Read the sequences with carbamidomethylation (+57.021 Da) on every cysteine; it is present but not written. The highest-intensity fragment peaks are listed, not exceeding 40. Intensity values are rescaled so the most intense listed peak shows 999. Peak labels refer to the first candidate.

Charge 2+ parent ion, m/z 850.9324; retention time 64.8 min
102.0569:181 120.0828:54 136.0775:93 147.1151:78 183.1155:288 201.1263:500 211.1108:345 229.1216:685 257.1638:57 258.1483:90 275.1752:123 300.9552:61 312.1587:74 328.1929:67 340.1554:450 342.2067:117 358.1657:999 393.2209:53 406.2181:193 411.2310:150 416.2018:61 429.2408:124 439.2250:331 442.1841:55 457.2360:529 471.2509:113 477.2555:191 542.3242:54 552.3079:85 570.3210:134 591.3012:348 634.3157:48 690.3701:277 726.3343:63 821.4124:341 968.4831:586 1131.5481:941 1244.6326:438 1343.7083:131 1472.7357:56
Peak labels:
358.1657,b3
1131.5481,y9
229.1216,b2
968.4831,y8
457.2360,b4
201.1263,a2
340.1554,b3-H2O
1244.6326,y10
591.3012,y5
211.1108,b2-H2O
821.4124,y7
439.2250,b4-H2O
690.3701,y6
406.2181,y3
477.2555,y4
102.0569,a1
570.3210,b5
1343.7083,y11
429.2408,a4
275.1752,y2
342.2067,int EVI
136.0775,Y immonium
258.1483,y2-NH3
552.3079,b5-H2O
147.1151,y1
328.1929,int VEV
416.2018,int MVNA
257.1638,y2-H2O
1472.7357,y12
442.1841,int YFM
542.3242,a5
120.0828,F immonium
Possible identities:
#1 EVEVIYFMVNAMQK, very high
Modified residues: none | Molecular formula: C77H121N17O22S2 | Calculated mass: 1699.8314 Da | Matched intensity: 91% | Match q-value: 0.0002 | Observed mass: 1699.850 Da

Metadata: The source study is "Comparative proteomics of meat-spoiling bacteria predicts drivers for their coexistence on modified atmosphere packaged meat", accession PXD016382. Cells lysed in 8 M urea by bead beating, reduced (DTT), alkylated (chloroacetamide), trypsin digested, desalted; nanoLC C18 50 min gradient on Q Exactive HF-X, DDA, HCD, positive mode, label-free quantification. Recorded for this sample: material: bacterial cells; medium: meat simulation medium; time: exponential growth phase. Digestion of the proteins employed trypsin. Instrument used: Q Exactive HF-X. Fragmentation used: HCD.